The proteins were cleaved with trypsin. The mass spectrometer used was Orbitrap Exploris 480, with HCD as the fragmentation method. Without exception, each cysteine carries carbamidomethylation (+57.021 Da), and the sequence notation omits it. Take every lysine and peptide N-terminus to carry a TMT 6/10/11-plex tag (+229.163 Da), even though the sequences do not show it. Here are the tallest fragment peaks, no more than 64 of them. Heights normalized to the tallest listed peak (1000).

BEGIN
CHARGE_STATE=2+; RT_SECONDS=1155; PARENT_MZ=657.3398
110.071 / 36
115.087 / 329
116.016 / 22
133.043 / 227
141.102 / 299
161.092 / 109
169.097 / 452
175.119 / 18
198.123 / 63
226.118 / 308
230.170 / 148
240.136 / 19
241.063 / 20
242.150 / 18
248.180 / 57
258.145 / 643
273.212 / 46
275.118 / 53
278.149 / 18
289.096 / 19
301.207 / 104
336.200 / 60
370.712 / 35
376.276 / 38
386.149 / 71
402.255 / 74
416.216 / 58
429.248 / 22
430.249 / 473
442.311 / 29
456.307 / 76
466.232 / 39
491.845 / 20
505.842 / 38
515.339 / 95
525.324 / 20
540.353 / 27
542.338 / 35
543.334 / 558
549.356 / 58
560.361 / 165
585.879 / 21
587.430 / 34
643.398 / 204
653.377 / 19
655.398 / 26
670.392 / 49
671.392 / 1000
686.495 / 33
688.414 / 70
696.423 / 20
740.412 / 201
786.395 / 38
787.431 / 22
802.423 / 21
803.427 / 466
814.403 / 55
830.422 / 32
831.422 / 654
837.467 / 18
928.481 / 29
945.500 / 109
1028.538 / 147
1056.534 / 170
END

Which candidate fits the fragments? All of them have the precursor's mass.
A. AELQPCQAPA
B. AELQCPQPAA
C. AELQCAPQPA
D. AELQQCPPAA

Best fit: B
Matched b and y ions stand at 7 for A, 9 for B, 5 for C and 7 for D.

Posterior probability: 0.99
Peak annotations: y2 at 161.092, y3 at 258.145, b1 at 301.207, b2 at 430.249, b3 at 543.334, b4 at 671.392, b5 at 831.422, b6 at 928.481, b7 at 1056.534, y3-H2O at 240.136, y5-NH3 at 466.232, b3-H2O at 525.324, b4-H2O at 653.377, b5-NH3 at 814.403, a1 at 273.212, a2 at 402.255, a3 at 515.339, a4 at 643.398, a5 at 803.427, a7 at 1028.538, int(PA-CO) at 141.102, int(PA) at 169.097, int(PQ-CO) at 198.123, int(PQ) at 226.118, int(LQ) at 242.150, int(QC) at 289.096, int(QCP) at 386.149, immonium C(cam) at 133.043, tag ion at 230.170